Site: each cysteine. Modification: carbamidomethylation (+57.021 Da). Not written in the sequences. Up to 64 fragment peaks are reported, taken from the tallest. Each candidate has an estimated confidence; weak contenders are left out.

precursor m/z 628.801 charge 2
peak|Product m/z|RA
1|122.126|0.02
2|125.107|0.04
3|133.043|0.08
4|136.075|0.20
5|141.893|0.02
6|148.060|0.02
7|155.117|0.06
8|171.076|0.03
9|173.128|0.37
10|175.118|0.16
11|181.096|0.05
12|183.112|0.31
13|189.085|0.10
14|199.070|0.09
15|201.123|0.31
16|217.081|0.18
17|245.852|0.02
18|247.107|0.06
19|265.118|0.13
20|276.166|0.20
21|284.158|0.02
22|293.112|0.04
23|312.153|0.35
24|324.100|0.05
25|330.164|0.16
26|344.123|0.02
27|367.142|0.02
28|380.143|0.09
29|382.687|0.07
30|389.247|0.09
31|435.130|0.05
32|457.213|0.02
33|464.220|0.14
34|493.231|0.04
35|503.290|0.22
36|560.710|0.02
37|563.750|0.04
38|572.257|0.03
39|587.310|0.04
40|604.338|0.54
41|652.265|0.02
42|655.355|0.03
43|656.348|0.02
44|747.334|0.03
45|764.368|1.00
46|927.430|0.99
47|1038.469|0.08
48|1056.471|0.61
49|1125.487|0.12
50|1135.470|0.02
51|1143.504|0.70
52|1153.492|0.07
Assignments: y1 +R (175.12) | y2 +T (276.17) | y3 +L (389.25) | y4 +N (503.29) | y5 +T (604.34) | y6 +C (764.37) | y6++ (382.69) | y7 +Y (927.43) | y7++ (464.22) | y8 +E (1056.47) | y9 +S (1143.50) | y9++ (572.26) | b2 +LS (201.12) | b3 +E (330.16) | b4 +Y (493.23) | y5-NH3 (587.31) | y6-NH3 (747.33) | y8-H2O (1038.47) | y9-H2O (1125.49) | b2-H2O (183.11) | b3-H2O (312.15) | a2 (173.13) | internal-SE-CO (189.09) | internal-SE-H2O (199.07) | internal-SE (217.08) | internal-EY-CO (265.12) | internal-EY (293.11) | internal-YC (324.10) | internal-SEY (380.14) | imm(C(cam)) (133.04) | imm(Y) (136.08)
Match: LSEYCTNLTR
Assignment confidence: 99%
Molecular formula: C52H85N15O19S | Theoretical neutral mass: 1255.5867 Da | Backbone bonds with an ion: 9 of 9 | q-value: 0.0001 | Taxon: Caenorhabditis elegans | Neutral mass: 1255.587 Da

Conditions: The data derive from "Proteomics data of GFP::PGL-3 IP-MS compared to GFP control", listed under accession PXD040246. The analysed material came from Caenorhabditis elegans. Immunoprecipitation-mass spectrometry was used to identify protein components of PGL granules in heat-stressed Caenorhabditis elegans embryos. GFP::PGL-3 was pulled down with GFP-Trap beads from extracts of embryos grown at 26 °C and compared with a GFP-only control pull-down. Sample conditions: material: embryos; treatment: heat stress (26 °C); extract: GFP-Trap immunoprecipitation. Enzymatic digestion was performed using trypsin. The instrument was Orbitrap Exploris 480, and the fragmentation method was HCD.